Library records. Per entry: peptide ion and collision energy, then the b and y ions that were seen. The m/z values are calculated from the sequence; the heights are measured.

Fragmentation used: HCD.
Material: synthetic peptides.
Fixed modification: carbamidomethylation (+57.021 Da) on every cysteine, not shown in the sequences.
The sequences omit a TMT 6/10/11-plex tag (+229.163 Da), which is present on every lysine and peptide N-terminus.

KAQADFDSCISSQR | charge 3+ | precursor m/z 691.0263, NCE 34
  m/z 175.119 I 0.190 [y(1)]
  m/z 294.218 I 0.090 [b(1)^2]
  m/z 303.178 I 0.030 [y(2)]
  m/z 329.736 I 0.100 [b(2)^2]
  m/z 390.210 I 0.040 [y(3)]
  m/z 393.766 I 0.300 [b(3)^2]
  m/z 429.284 I 0.110 [b(4)^2]
  m/z 477.242 I 0.130 [y(4)]
  m/z 486.798 I 1.000 [b(5)^2]
  m/z 560.332 I 0.120 [b(6)^2]
  m/z 587.428 I 0.040 [b(1)]
  m/z 590.326 I 0.080 [y(5)]
  m/z 617.845 I 0.660 [b(7)^2]
  m/z 658.465 I 0.010 [b(2)]
  m/z 661.361 I 0.180 [b(8)^2]
  m/z 741.377 I 0.270 [b(9)^2]
  m/z 750.356 I 0.060 [y(6)]
  m/z 786.524 I 0.020 [b(3)]
  m/z 797.919 I 0.100 [b(10)^2]
  m/z 837.388 I 0.330 [y(7)]
  m/z 841.435 I 0.070 [b(11)^2]
  m/z 884.951 I 0.030 [b(12)^2]
  m/z 948.980 I 0.060 [b(13)^2]
  m/z 952.415 I 0.090 [y(8)]
  m/z 972.588 I 0.010 [b(5)]
  m/z 1099.484 I 0.150 [y(9)]
  m/z 1214.511 I 0.040 [y(10)]
  m/z 1285.548 I 0.030 [y(11)]
  m/z 1484.643 I 0.010 [y(13)]

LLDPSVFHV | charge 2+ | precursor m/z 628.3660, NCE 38
  m/z 255.145 I 0.660 [y(2)]
  m/z 343.254 I 0.150 [b(1)]
  m/z 402.214 I 0.150 [y(3)]
  m/z 456.338 I 0.140 [b(2)]
  m/z 501.282 I 0.020 [y(4)]
  m/z 569.827 I 0.030 [b(8)^2]
  m/z 571.365 I 1.000 [b(3)]
  m/z 668.418 I 0.020 [b(4)]
  m/z 685.367 I 0.110 [y(6)]
  m/z 755.450 I 0.320 [b(5)]
  m/z 854.518 I 0.410 [b(6)]
  m/z 1001.587 I 0.300 [b(7)]

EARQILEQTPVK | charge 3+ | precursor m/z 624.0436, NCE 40
  m/z 286.702 I 0.150 [y(3)^2]
  m/z 293.679 I 0.170 [b(3)^2]
  m/z 337.226 I 0.020 [y(4)^2]
  m/z 357.708 I 0.150 [b(4)^2]
  m/z 359.213 I 0.110 [b(1)]
  m/z 376.276 I 0.710 [y(1)]
  m/z 414.250 I 0.130 [b(5)^2]
  m/z 430.250 I 0.060 [b(2)]
  m/z 470.793 I 0.140 [b(6)^2]
  m/z 475.344 I 0.290 [y(2)]
  m/z 522.319 I 0.010 [y(7)^2]
  m/z 535.314 I 0.390 [b(7)^2]
  m/z 572.397 I 1.000 [y(3)]
  m/z 586.351 I 0.120 [b(3)]
  m/z 599.343 I 0.330 [b(8)^2]
  m/z 649.867 I 0.150 [b(9)^2]
  m/z 673.445 I 0.220 [y(4)]
  m/z 698.393 I 0.140 [b(10)^2]
  m/z 714.410 I 0.030 [b(4)]
  m/z 747.927 I 0.050 [b(11)^2]
  m/z 756.459 I 0.120 [y(11)^2]
  m/z 801.503 I 0.090 [y(5)]
  m/z 827.494 I 0.060 [b(5)]
  m/z 930.546 I 0.080 [y(6)]
  m/z 940.578 I 0.060 [b(6)]
  m/z 1043.630 I 0.050 [y(7)]
  m/z 1069.620 I 0.180 [b(7)]
  m/z 1156.714 I 0.010 [y(8)]
  m/z 1197.679 I 0.090 [b(8)]
  m/z 1284.772 I 0.010 [y(9)]
  m/z 1298.727 I 0.070 [b(9)]

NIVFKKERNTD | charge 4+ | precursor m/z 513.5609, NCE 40
  m/z 134.045 I 0.106 [y(1)]
  m/z 235.092 I 0.160 [y(2)]
  m/z 344.213 I 0.681 [b(1)]
  m/z 457.297 I 1.000 [b(2)]
  m/z 496.272 I 0.043 [y(6)^2]
  m/z 499.293 I 0.128 [y(8)^3]
  m/z 505.237 I 0.266 [y(4)]
  m/z 516.336 I 0.649 [b(7)^3]
  m/z 530.850 I 0.117 [b(5)^2]
  m/z 532.315 I 0.160 [y(9)^3]
  m/z 556.366 I 0.330 [b(3)]
  m/z 568.369 I 0.085 [b(8)^3]
  m/z 570.010 I 0.149 [y(10)^3]
  m/z 703.434 I 0.085 [b(4)]
  m/z 748.435 I 0.106 [y(8)^2]
  m/z 797.969 I 0.149 [y(9)^2]
  m/z 854.512 I 0.074 [y(10)^2]

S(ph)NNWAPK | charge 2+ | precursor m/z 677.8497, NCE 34
  m/z 376.276 I 0.200 [y(1)]
  m/z 397.169 I 0.100 [b(1)]
  m/z 473.328 I 1.000 [y(2)]
  m/z 511.211 I 0.020 [b(2)]
  m/z 544.366 I 0.280 [y(3)]
  m/z 625.254 I 0.060 [b(3)]
  m/z 730.445 I 0.060 [y(4)]
  m/z 811.334 I 0.080 [b(4)]
  m/z 844.488 I 0.040 [y(5)]
  m/z 882.371 I 0.090 [b(5)]
  m/z 958.531 I 0.060 [y(6)]

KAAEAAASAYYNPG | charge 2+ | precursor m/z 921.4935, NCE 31
  m/z 173.092 I 0.530 [y(2)]
  m/z 287.135 I 0.140 [y(3)]
  m/z 536.332 I 0.230 [b(7)^2]
  m/z 579.848 I 0.470 [b(8)^2]
  m/z 587.428 I 0.040 [b(1)]
  m/z 615.366 I 1.000 [b(9)^2]
  m/z 658.465 I 0.020 [b(2)]
  m/z 696.898 I 0.880 [b(10)^2]
  m/z 729.502 I 0.030 [b(3)]
  m/z 778.430 I 0.290 [b(11)^2]
  m/z 835.451 I 0.490 [b(12)^2]
  m/z 858.545 I 0.060 [b(4)]
  m/z 929.582 I 0.040 [b(5)]
  m/z 1000.619 I 0.070 [b(6)]
  m/z 1071.656 I 0.090 [b(7)]
  m/z 1158.688 I 0.070 [b(8)]
  m/z 1229.725 I 0.100 [b(9)]
  m/z 1392.789 I 0.100 [b(10)]
  m/z 1555.852 I 0.060 [b(11)]
  m/z 1669.895 I 0.050 [b(12)]

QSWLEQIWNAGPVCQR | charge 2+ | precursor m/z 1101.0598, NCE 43
  m/z 175.119 I 0.340 [y(1)]
  m/z 303.178 I 0.100 [y(2)]
  m/z 358.229 I 1.000 [b(1)]
  m/z 445.261 I 0.890 [b(2)]
  m/z 463.208 I 0.110 [y(3)]
  m/z 562.277 I 0.030 [y(4)]
  m/z 631.340 I 0.550 [b(3)]
  m/z 659.329 I 0.090 [y(5)]
  m/z 716.351 I 0.130 [y(6)]
  m/z 744.424 I 0.340 [b(4)]
  m/z 787.388 I 0.090 [y(7)]
  m/z 873.467 I 0.400 [b(5)]
  m/z 901.431 I 0.090 [y(8)]
  m/z 1001.525 I 0.300 [b(6)]
  m/z 1087.510 I 0.090 [y(9)]
  m/z 1114.609 I 0.050 [b(7)]
  m/z 1200.594 I 0.040 [y(10)]
  m/z 1328.653 I 0.040 [y(11)]
  m/z 1457.695 I 0.030 [y(12)]
  m/z 1570.779 I 0.020 [y(13)]

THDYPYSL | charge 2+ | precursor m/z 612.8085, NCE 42
  m/z 110.071 I 0.020 [H immonium]
  m/z 132.102 I 0.060 [y(1)]
  m/z 219.134 I 0.080 [y(2)]
  m/z 331.218 I 0.110 [b(1)]
  m/z 373.687 I 0.130 [b(4)^2]
  m/z 382.197 I 0.010 [y(3)]
  m/z 422.214 I 0.050 [b(5)^2]
  m/z 468.277 I 0.110 [b(2)]
  m/z 479.250 I 0.010 [y(4)]
  m/z 583.304 I 1.000 [b(3)]
  m/z 746.367 I 0.220 [b(4)]

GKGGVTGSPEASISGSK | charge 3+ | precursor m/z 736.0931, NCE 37
  m/z 287.192 I 0.050 [b(1)]
  m/z 322.728 I 0.020 [b(2)^2]
  m/z 351.239 I 0.020 [b(3)^2]
  m/z 376.276 I 0.290 [y(1)]
  m/z 379.750 I 0.220 [b(4)^2]
  m/z 429.284 I 0.190 [b(5)^2]
  m/z 463.308 I 0.220 [y(2)]
  m/z 479.808 I 0.300 [b(6)^2]
  m/z 508.319 I 0.460 [b(7)^2]
  m/z 520.329 I 0.470 [y(3)]
  m/z 551.835 I 0.500 [b(8)^2]
  m/z 600.361 I 0.050 [b(9)^2]
  m/z 607.361 I 1.000 [y(4)]
  m/z 644.450 I 0.120 [b(2)]
  m/z 664.882 I 0.410 [b(10)^2]
  m/z 700.401 I 0.130 [b(11)^2]
  m/z 701.471 I 0.100 [b(3)]
  m/z 720.445 I 0.200 [y(5)]
  m/z 743.917 I 0.050 [b(12)^2]
  m/z 758.492 I 0.190 [b(4)]
  m/z 800.459 I 0.010 [b(13)^2]
  m/z 807.477 I 0.210 [y(6)]
  m/z 857.561 I 0.140 [b(5)]
  m/z 878.514 I 0.180 [y(7)]
  m/z 958.609 I 0.090 [b(6)]
  m/z 1007.557 I 0.050 [y(8)]
  m/z 1015.630 I 0.170 [b(7)]
  m/z 1102.662 I 0.170 [b(8)]
  m/z 1104.610 I 0.100 [y(9)]
  m/z 1248.663 I 0.020 [y(11)]
  m/z 1399.795 I 0.020 [b(11)]

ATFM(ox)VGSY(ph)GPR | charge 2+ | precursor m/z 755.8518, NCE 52
  m/z 175.119 I 0.430 [y(1)]
  m/z 272.172 I 0.300 [y(2)]
  m/z 301.207 I 1.000 [b(1)]
  m/z 329.193 I 0.200 [y(3)]
  m/z 402.255 I 0.690 [b(2)]
  m/z 549.323 I 0.430 [b(3)]
  m/z 572.223 I 0.220 [y(4)]
  m/z 659.255 I 0.040 [y(5)]
  m/z 696.359 I 0.020 [b(4)]
  m/z 716.276 I 0.090 [y(6)]
  m/z 815.345 I 0.060 [y(7)]
  m/z 939.481 I 0.020 [b(7)]

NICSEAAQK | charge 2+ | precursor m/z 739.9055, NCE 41
  m/z 344.213 I 1.000 [b(1)]
  m/z 376.276 I 0.570 [y(1)]
  m/z 457.297 I 0.360 [b(2)]
  m/z 504.334 I 0.360 [y(2)]
  m/z 575.371 I 0.370 [y(3)]
  m/z 617.328 I 0.310 [b(3)]
  m/z 646.409 I 0.290 [y(4)]
  m/z 704.360 I 0.250 [b(4)]
  m/z 775.451 I 0.140 [y(5)]
  m/z 833.402 I 0.520 [b(5)]
  m/z 862.483 I 0.230 [y(6)]
  m/z 904.440 I 0.440 [b(6)]
  m/z 975.477 I 0.290 [b(7)]
  m/z 1022.514 I 0.310 [y(7)]
  m/z 1103.535 I 0.110 [b(8)]
  m/z 1135.598 I 0.100 [y(8)]

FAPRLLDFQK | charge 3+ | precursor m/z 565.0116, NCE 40
  m/z 351.218 I 0.284 [b(4)^2]
  m/z 376.276 I 0.864 [y(1)]
  m/z 377.239 I 0.318 [b(1)]
  m/z 407.760 I 0.045 [b(5)^2]
  m/z 448.276 I 0.716 [b(2)]
  m/z 464.303 I 0.091 [b(6)^2]
  m/z 504.334 I 0.330 [y(2)]
  m/z 521.816 I 1.000 [b(7)^2]
  m/z 545.328 I 0.034 [b(3)]
  m/z 574.853 I 0.057 [y(7)^2]
  m/z 595.350 I 0.125 [b(8)^2]
  m/z 623.379 I 0.261 [y(8)^2]
  m/z 651.403 I 0.795 [y(3)]
  m/z 658.898 I 0.136 [y(9)^2]
  m/z 701.430 I 0.034 [b(4)]
  m/z 766.430 I 0.398 [y(4)]
  m/z 879.514 I 0.159 [y(5)]
  m/z 927.598 I 0.023 [b(6)]
  m/z 992.598 I 0.125 [y(6)]
  m/z 1042.625 I 0.148 [b(7)]
  m/z 1189.693 I 0.023 [b(8)]
  m/z 1317.752 I 0.057 [b(9)]

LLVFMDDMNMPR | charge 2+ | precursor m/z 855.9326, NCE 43
  m/z 175.119 I 0.120 [y(1)]
  m/z 272.172 I 0.240 [y(2)]
  m/z 343.254 I 1.000 [b(1)]
  m/z 403.212 I 0.060 [y(3)]
  m/z 456.338 I 0.590 [b(2)]
  m/z 517.255 I 0.040 [y(4)]
  m/z 555.407 I 0.260 [b(3)]
  m/z 648.296 I 0.400 [y(5)]
  m/z 702.475 I 0.140 [b(4)]
  m/z 763.323 I 0.190 [y(6)]
  m/z 878.349 I 0.030 [y(7)]
  m/z 948.543 I 0.040 [b(6)]
  m/z 1009.390 I 0.020 [y(8)]
  m/z 1063.570 I 0.110 [b(7)]
  m/z 1156.458 I 0.040 [y(9)]
  m/z 1194.610 I 0.020 [b(8)]
  m/z 1255.527 I 0.040 [y(10)]
  m/z 1308.653 I 0.010 [b(9)]
  m/z 1368.611 I 0.030 [y(11)]

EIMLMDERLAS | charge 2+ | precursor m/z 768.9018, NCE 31
  m/z 177.087 I 0.010 [y(2)]
  m/z 359.213 I 0.230 [b(1)]
  m/z 446.272 I 0.110 [y(4)]
  m/z 472.297 I 0.150 [b(2)]
  m/z 575.315 I 1.000 [y(5)]
  m/z 603.337 I 0.130 [b(3)]
  m/z 624.320 I 0.210 [b(8)^2]
  m/z 680.862 I 0.070 [b(9)^2]
  m/z 690.342 I 0.020 [y(6)]
  m/z 716.380 I 0.280 [b(10)^2]
  m/z 821.382 I 0.040 [y(7)]
  m/z 847.462 I 0.090 [b(5)]
  m/z 934.466 I 0.040 [y(8)]
  m/z 962.489 I 0.540 [b(6)]
  m/z 1065.507 I 0.070 [y(9)]
  m/z 1091.531 I 0.040 [b(7)]
  m/z 1178.591 I 0.080 [y(10)]